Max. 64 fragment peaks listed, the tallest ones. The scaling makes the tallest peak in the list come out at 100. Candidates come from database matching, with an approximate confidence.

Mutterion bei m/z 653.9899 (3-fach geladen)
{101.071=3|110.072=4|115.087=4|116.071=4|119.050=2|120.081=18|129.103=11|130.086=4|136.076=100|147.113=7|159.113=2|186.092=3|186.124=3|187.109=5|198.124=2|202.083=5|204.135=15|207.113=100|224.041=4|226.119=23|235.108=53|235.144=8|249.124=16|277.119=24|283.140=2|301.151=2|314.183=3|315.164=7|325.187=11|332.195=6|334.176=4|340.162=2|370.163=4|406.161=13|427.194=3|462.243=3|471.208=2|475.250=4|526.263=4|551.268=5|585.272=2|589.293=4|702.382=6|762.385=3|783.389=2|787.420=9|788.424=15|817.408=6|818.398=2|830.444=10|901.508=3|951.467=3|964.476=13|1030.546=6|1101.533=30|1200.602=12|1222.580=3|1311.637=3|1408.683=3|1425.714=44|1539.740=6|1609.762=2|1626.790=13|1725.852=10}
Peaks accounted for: 147.113 (y1+ +K) | 204.135 (y2+ +G) | 332.195 (y3+ +Q) | 475.250 (y4+ +E[+14.0157]) | 589.293 (y5+ +N) | 702.382 (y6+ +L) | 817.408 (y7+ +D) | 964.476 (y8+ +F) | 1101.533 (y9+ +H) | 551.268 (y9++) | 1200.602 (y10+ +V) | 1425.714 (y12+ +PQ) | 1626.790 (y14+ +SN) | 1725.852 (y15+ +V) | 235.108 (b2+ +AY) | 334.176 (b3+ +V) | 129.103 (y1-H2O+) | 130.086 (y1-NH3+) | 186.124 (y2-H2O+) | 187.109 (y2-NH3+) | 314.183 (y3-H2O+) | 315.164 (y3-NH3+) | 1311.637 (y11-NH3+) | 1408.683 (y12-NH3+) | 1609.762 (y14-NH3+) | 207.113 (a2+) | 198.124 (int. PQ-CO) | 202.083 (int. SN) | 226.119 (int. PQ) | 283.140 (int. VSN-H2O) | 301.151 (int. VSN) | 325.187 (int. PQV) | 340.162 (int. NPQ) | 427.194 (int. SNPQ) | 462.243 (int. PQVH) | 101.071 (Q immonium) | 110.072 (H immonium) | 120.081 (F immonium) | 136.076 (Y immonium)
Putative peptide: AYVSNPQVHFDLNE[+14.0157]QGK
Confidence: 0.90
Error: -0.4 ppm
Backbone bonds with an ion: 13 of 16
Precursor neutral mass: 1958.948 Da

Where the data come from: The sample was sourced from Bacillus subtilis subsp. subtilis str. 168. Recorded for this sample: strain: 168. Digestion was done with trypsin. Mass spectrometer: Q Exactive.